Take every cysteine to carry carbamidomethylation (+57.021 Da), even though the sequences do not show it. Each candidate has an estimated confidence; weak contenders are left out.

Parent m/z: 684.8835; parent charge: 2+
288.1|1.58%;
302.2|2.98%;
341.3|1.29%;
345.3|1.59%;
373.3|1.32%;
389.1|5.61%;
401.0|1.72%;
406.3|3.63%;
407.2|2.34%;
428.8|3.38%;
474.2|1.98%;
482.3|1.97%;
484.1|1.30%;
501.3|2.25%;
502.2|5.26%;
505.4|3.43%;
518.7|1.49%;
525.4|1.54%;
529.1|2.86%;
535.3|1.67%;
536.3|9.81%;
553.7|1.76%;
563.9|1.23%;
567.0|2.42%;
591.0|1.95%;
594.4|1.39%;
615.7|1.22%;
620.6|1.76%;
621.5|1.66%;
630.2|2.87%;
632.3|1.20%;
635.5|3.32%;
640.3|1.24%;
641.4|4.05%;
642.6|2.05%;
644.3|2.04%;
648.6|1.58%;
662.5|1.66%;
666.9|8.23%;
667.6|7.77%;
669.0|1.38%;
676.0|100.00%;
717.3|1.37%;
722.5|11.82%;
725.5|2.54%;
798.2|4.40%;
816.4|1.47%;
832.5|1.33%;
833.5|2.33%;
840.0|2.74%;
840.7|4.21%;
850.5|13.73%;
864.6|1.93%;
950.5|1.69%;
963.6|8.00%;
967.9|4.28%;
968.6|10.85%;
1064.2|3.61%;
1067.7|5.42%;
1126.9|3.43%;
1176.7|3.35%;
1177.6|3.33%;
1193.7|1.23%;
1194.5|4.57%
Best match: QNYIQSVELIR(+6.02)
How sure: 0.99
Mods: a heavy SILAC label on R11
Elemental formula: C54[13C]6H99N17O19
Mass error: +1.5 ppm
Bonds covered: 5 of 10
Source protein: Exocyst complex component SEC10 (SEC10, Q06245)
Residues: 156-166
Organism: Saccharomyces cerevisiae
Neutral mass: 1367.752 Da
Matched peaks: 389.1: b3-17, 406.3: b3, 501.3: b4-18, 502.2: b4-17, 536.3: y4, 635.5: y5, 676.0: p-18^2+, 722.5: y6, 850.5: y7, 963.6: y8

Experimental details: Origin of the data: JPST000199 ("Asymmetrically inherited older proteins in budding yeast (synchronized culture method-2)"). Organism(s): Saccharomyces cerevisiae. Experimental condition: run type: fraction series; material: daughter cells; time: one synchronized cell cycle from virgin G1 cells; fraction: 10. Digestion of the proteins employed trypsin. Source instrument: LTQ Orbitrap. MS2 resolution: low (0.5 m/z tolerance).